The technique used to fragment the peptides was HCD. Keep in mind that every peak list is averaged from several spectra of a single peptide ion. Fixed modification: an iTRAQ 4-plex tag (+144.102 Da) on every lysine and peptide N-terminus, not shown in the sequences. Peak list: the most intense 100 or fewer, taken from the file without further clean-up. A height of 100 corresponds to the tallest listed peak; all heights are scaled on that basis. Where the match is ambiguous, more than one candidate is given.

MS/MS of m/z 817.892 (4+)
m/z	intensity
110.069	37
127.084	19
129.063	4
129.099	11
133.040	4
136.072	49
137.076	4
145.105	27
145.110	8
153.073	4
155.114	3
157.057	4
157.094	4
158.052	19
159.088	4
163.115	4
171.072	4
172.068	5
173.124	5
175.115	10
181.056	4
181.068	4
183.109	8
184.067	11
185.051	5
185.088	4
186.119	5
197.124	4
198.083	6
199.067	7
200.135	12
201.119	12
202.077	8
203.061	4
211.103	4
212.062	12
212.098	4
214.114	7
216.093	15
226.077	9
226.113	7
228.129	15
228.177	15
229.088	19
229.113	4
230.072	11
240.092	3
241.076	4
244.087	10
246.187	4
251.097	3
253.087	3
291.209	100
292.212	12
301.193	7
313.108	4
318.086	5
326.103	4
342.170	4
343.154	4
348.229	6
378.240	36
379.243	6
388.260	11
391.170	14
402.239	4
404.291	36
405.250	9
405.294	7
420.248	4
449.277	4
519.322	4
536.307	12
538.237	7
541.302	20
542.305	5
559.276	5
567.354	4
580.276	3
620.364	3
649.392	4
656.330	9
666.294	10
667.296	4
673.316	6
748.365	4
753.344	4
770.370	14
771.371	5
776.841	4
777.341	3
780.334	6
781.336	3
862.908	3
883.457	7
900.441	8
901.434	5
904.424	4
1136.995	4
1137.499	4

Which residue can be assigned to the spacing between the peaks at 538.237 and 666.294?
The gap equals 128.057 and corresponds to glutamine (Q), which has a residue mass of 128.059.

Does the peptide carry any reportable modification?
No reportable modification.

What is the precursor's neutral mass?
Result 3267.539 Da; calc: (m/z − 1.00728) × 4.

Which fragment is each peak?
291.209 = y1; 136.072 = imm. Y; 378.240 = y2; 541.302 = y3; 391.170 = b2; 770.370 = y5; 292.212 = y1 iso1; 666.294 = b4; 656.330 = y4; 145.110 = intact tag; 538.237 = b3; 883.457 = y6; 379.243 = y2 iso1; 780.334 = b5; 771.371 = y5 iso1; 542.305 = y3 iso1; 318.086 = SDD internal; 137.076 = imm. Y iso1; 753.344 = y5-NH3; 1137.499 = b17^2 iso1; 1136.995 = b17^2; 343.154 = LND internal; 667.296 = b4 iso1; 748.365 = b10^2; 904.424 = b13-NH3^2; 781.336 = b5 iso1

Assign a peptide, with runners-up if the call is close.
MDFQNNESLKNNTMSDDILNDYSK 0.99

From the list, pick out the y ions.
y1, y2, y3, y4, y5 and y6.

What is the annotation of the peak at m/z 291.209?
m/z 291.209 represents y1, namely the last residue (K), charge 1+.

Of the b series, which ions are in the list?
b2, b3, b4, b5, b10 and b17.